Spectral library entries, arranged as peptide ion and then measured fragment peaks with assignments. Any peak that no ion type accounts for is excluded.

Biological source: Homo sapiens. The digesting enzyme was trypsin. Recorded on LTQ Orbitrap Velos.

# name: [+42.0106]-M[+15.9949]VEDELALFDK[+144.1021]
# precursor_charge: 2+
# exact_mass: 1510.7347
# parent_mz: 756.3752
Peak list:
102.055 / 2 "E immonium"
120.081 / 4 "F immonium"
157.134 / 3 "internal-LA-CO"
162.058 / 7 "a1"
185.128 / 4 "internal-LA"
190.053 / 100 "b1"
201.124 / 8 "internal-VE-CO"
215.139 / 1 "internal-EL-CO"
217.082 / 2 "internal-ED-CO"
225.124 / 1 "b2-CH4SO"
227.066 / 5 "internal-ED-H2O"
229.118 / 15 "internal-VE"
243.134 / 4 "internal-EL"
245.077 / 15 "internal-ED"
261.127 / 2 "a2"
274.190 / 1 "y1-NH3"
289.122 / 17 "b2"
291.215 / 75 "y1"
314.171 / 1 "internal-ELA"
340.151 / 1 "internal-DEL-H2O"
344.145 / 25 "internal-VED"
354.167 / 2 "b3-CH4SO"
356.108 / 5 "internal-EDE-H2O"
358.161 / 7 "internal-DEL"
374.119 / 6 "internal-EDE"
388.232 / 1 "y2-H2O"
389.214 / 1 "y2-NH3"
406.242 / 20 "y2"
418.164 / 5 "b3"
429.198 / 3 "internal-DELA"
469.193 / 4 "b4-CH4SO"
473.188 / 9 "internal-VEDE"
533.190 / 3 "b4"
535.302 / 1 "y3-H2O"
553.310 / 22 "y3"
598.237 / 1 "b5-CH4SO"
662.233 / 2 "b5"
666.394 / 12 "y4"
737.433 / 8 "y5"
850.519 / 2 "y6"
P(correct): 99%

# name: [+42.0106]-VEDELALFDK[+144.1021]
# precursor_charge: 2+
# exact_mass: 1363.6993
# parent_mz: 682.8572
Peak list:
102.055 / 13 "E immonium"
120.081 / 6 "F immonium"
142.086 / 10 "b1"
145.108 / 13 "tag ion"
243.134 / 3 "a2"
271.129 / 8 "b2"
291.215 / 100 "y1"
314.171 / 2 "internal-ELA"
356.109 / 11 "internal-EDE-H2O"
358.163 / 3 "a3"
374.120 / 13 "internal-EDE"
386.156 / 13 "b3"
406.243 / 10 "y2"
515.198 / 9 "b4"
553.311 / 14 "y3"
666.393 / 8 "y4"
737.435 / 6 "y5"
P(correct): 99%

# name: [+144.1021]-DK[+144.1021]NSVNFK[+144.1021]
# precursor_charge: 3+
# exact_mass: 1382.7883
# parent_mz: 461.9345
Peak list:
120.081 / 9 "F immonium"
260.137 / 22 "b1"
266.671 / 8 "b2++"
291.215 / 83 "y1"
323.693 / 32 "b3++"
358.203 / 52 "b4-H2O++"
367.208 / 100 "b4++"
407.737 / 20 "b5-H2O++"
416.743 / 20 "b5++"
438.284 / 58 "y2"
455.932 / 15 "precursor-H2O+++"
456.263 / 51 "precursor-NH3+++"
473.764 / 35 "b6++"
535.301 / 26 "y3-NH3"
552.327 / 98 "y3"
562.838 / 32 "y7++"
646.378 / 10 "b3"
651.396 / 15 "y4"
715.398 / 12 "b4-H2O"
733.410 / 11 "b4"
738.430 / 7 "y5"
P(correct): 99%

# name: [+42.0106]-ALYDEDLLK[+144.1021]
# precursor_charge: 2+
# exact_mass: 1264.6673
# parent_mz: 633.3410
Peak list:
136.076 / 92 "Y immonium"
199.144 / 2 "a2"
201.124 / 5 "internal-DL-CO"
217.082 / 5 "internal-DE-CO"
227.067 / 3 "internal-DE-H2O"
227.139 / 15 "b2"
229.118 / 3 "internal-DL"
245.077 / 16 "internal-DE"
249.160 / 17 "internal-LY-CO"
251.103 / 9 "internal-YD-CO"
274.189 / 2 "y1-NH3"
277.155 / 5 "internal-LY"
279.098 / 15 "internal-YD"
291.215 / 100 "y1"
342.093 / 4 "internal-DED-H2O"
360.104 / 21 "internal-DED"
392.182 / 7 "internal-LYD"
404.299 / 41 "y2"
408.140 / 2 "internal-YDE"
473.189 / 2 "internal-DEDL"
517.384 / 21 "y3"
523.167 / 5 "internal-YDED"
743.443 / 3 "y5-H2O"
761.454 / 4 "y5"
876.482 / 4 "y6"
P(correct): 99%